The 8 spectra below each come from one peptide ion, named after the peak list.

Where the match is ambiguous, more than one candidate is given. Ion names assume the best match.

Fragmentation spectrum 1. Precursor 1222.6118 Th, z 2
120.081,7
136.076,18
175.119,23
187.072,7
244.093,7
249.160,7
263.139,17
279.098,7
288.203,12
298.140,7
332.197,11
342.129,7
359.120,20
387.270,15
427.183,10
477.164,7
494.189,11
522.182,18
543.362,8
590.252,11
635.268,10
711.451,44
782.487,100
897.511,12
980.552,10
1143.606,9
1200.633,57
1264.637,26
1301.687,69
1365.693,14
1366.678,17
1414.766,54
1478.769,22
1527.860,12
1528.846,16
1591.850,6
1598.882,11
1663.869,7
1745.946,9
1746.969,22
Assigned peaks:
| m/z | ion |
|---|---|
| 782.487 | y8 |
| 1301.687 | y13-CH4SO |
| 1200.633 | y12-CH4SO |
| 1414.766 | y14-CH4SO |
| 711.451 | y7 |
| 1264.637 | y12 |
| 175.119 | y1 |
| 1478.769 | y14 |
| 359.120 | b4 |
| 136.076 | imm. Y |
| 522.182 | b5 |
| 387.270 | y3 |
| 1365.693 | y13 |
| 1527.860 | y15-CH4SO |
| 897.511 | y9 |
| 288.203 | y2 |
| 1598.882 | y16-CH4SO |
| 332.197 | internal IFA |
| 494.189 | a5 |
| 980.552 | y10-CH4SO |
| 635.268 | b6 |
| 1745.946 | y17-CH4SO |
| 543.362 | y5 |
| 279.098 | internal DY |
| 244.093 | b3 |
| 187.072 | internal GE |
| 120.081 | imm. F |
| 1591.850 | y15 |
Call: GGEDYIFALLTGYM[+15.9949]DAPAGVVLR, firm

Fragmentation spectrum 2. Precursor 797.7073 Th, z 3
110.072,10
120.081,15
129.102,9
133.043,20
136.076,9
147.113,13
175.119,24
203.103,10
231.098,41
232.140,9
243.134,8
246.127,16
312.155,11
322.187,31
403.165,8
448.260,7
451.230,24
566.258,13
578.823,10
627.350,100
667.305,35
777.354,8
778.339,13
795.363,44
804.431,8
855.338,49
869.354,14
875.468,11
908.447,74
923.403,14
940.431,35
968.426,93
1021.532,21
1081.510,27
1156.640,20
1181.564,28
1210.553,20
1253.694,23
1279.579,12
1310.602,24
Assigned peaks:
| m/z | ion |
|---|---|
| 968.426 | b9 |
| 908.447 | y7 |
| 855.338 | b8 |
| 795.363 | y6 |
| 667.305 | y5 |
| 940.431 | a9 |
| 322.187 | y2 |
| 1181.564 | y9 |
| 1081.510 | b10 |
| 451.230 | y3 |
| 175.119 | y1 |
| 1310.602 | y10 |
| 1021.532 | y8 |
| 1210.553 | b11 |
| 133.043 | imm. C(cam) |
| 120.081 | imm. F |
| 566.258 | y4 |
| 778.339 | y6-NH3 |
| 110.072 | imm. H |
| 243.134 | internal LE |
| 777.354 | y6-H2O |
| 403.165 | internal LEC[+57.0215] |
Call: VSAHC[+57.0215]ADNLLEC[+57.0215]ILQTDEFR, firm

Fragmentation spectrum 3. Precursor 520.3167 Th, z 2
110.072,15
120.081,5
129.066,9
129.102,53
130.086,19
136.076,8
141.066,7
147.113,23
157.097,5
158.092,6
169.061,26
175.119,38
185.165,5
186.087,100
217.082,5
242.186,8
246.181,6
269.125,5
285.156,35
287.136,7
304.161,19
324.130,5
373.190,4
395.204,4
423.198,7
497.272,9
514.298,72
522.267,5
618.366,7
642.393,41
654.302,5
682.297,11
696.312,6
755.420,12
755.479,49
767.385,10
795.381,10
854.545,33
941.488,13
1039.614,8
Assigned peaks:
| m/z | ion |
|---|---|
| 186.087 | b2 |
| 514.298 | y4 |
| 755.479 | y6 |
| 642.393 | y5 |
| 175.119 | y1 |
| 285.156 | b3 |
| 854.545 | y7 |
| 169.061 | b2-NH3 |
| 304.161 | y2 |
| 497.272 | y4-NH3 |
| 242.186 | internal LK |
| 287.136 | y2-NH3 |
| 158.092 | a2 |
Call: GQVLKPLER, firm

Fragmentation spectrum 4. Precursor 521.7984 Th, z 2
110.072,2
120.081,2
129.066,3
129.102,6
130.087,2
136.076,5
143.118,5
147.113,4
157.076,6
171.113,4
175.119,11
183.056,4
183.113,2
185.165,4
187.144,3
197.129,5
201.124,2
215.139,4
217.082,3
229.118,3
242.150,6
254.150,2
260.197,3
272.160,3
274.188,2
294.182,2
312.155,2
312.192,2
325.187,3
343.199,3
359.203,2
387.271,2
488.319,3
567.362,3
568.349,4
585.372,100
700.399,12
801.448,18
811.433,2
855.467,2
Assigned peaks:
| m/z | ion |
|---|---|
| 585.372 | y5 |
| 801.448 | y7 |
| 700.399 | y6 |
| 175.119 | y1 |
| 242.150 | b3 |
| 143.118 | internal GL-CO |
| 197.129 | internal LT-H2O |
| 215.139 | internal LT |
| 171.113 | internal GL |
| 568.349 | y5-NH3 |
| 129.066 | b2 |
| 488.319 | y4 |
| 187.144 | internal LT-CO |
| 217.082 | internal TD |
| 343.199 | b4 |
| 567.362 | y5-H2O |
| 272.160 | internal GLT |
| 325.187 | b4-H2O |
| 254.150 | internal GLT-H2O |
| 274.188 | y2 |
| 294.182 | internal PTL-H2O |
| 387.271 | y3 |
| 312.192 | internal PTL |
Call: AGLTDPTLVR, firm

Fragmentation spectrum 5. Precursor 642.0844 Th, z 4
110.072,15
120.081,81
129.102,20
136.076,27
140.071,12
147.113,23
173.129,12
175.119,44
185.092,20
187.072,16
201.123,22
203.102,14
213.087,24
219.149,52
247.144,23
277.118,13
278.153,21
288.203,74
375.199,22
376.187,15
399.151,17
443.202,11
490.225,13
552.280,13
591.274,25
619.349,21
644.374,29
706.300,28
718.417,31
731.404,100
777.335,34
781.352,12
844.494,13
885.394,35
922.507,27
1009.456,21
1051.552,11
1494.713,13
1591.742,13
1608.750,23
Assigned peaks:
| m/z | ion |
|---|---|
| 731.404 | y7 |
| 288.203 | y2 |
| 175.119 | y1 |
| 644.374 | y6 |
| 1608.750 | b14 |
| 201.123 | b2 |
| 1009.456 | b9 |
| 110.072 | imm. H |
| 1494.713 | b13 |
| 552.280 | b5 |
| 844.494 | y8 |
| 781.352 | b7 |
| 173.129 | a2 |
Call: VTDHVNDLDKEEVNIISGALDLR, firm

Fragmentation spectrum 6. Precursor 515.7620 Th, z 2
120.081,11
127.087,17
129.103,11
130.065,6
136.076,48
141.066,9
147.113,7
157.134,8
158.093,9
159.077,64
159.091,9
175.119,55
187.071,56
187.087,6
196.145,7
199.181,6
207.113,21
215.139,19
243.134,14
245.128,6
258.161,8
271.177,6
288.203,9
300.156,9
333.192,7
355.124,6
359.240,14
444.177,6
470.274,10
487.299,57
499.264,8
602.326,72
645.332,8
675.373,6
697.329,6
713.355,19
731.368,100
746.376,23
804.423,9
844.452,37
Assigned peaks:
| m/z | ion |
|---|---|
| 731.368 | y6 |
| 602.326 | y5 |
| 159.077 | a2 |
| 487.299 | y4 |
| 187.071 | b2 |
| 175.119 | y1 |
| 844.452 | y7 |
| 215.139 | internal LE-CO |
| 713.355 | y6-H2O |
| 243.134 | internal LE |
| 359.240 | y3 |
| 470.274 | y4-NH3 |
| 288.203 | y2 |
| 300.156 | b3 |
| 158.093 | y1-NH3 |
| 271.177 | y2-NH3 |
Call: DALEDQALR, firm

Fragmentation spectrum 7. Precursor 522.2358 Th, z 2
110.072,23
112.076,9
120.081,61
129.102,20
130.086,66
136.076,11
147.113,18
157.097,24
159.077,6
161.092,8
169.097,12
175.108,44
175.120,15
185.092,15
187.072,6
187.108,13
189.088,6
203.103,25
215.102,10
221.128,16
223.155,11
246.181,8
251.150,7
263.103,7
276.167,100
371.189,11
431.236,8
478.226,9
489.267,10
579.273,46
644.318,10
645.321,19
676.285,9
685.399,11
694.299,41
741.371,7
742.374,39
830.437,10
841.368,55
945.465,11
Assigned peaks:
| m/z | ion |
|---|---|
| 276.167 | y2 |
| 120.081 | imm. F |
| 841.368 | y7 |
| 579.273 | y5 |
| 175.108 | a2 |
| 694.299 | y6 |
| 203.103 | b2 |
| 175.120 | y1 |
| 185.092 | b2-H2O |
| 676.285 | y6-H2O |
| 478.226 | y4 |
| 161.092 | internal TS-CO |
| 263.103 | internal FD |
| 189.088 | internal TS |
Call: TTFDTSDTR, firm

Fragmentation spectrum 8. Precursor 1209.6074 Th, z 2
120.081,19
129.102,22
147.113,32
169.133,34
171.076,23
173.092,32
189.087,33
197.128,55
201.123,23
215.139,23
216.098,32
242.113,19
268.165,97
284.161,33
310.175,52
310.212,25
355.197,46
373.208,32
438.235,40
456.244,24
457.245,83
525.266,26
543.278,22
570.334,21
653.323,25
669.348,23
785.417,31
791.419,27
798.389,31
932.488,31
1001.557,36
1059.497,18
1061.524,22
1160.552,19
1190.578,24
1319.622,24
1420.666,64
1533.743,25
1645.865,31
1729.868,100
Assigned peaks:
| m/z | ion |
|---|---|
| 1729.868 | y14 |
| 268.165 | b3-H2O |
| 457.245 | y3 |
| 1420.666 | y11 |
| 197.128 | internal PV |
| 310.175 | y2 |
| 355.197 | b4-H2O |
| 169.133 | internal PV-CO |
| 189.087 | internal ST |
| 147.113 | y1 |
| 173.092 | b2 |
| 216.098 | internal SQ |
| 373.208 | b4 |
| 932.488 | y7 |
| 785.417 | y6 |
| 1533.743 | y12 |
| 310.212 | internal PVI |
| 1190.578 | y9 |
| 456.244 | b5-H2O |
| 1319.622 | y10 |
| 669.348 | internal PVITEE |
| 171.076 | internal ST-H2O |
| 201.123 | internal LS |
| 215.139 | internal TL |
| 129.102 | y1-H2O |
| 1061.524 | y8 |
| 543.278 | b6-H2O |
| 570.334 | y4 |
| 120.081 | imm. F |
Call: ATLSTSQPVITEEEFNTIFYK, firm

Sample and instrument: Organisms in this study: Spodoptera frugiperda and Trichoplusia ni. Enzyme: trypsin. Peaks come from MaxQuant's processed lists, in which most multiply charged fragments are given as 1+.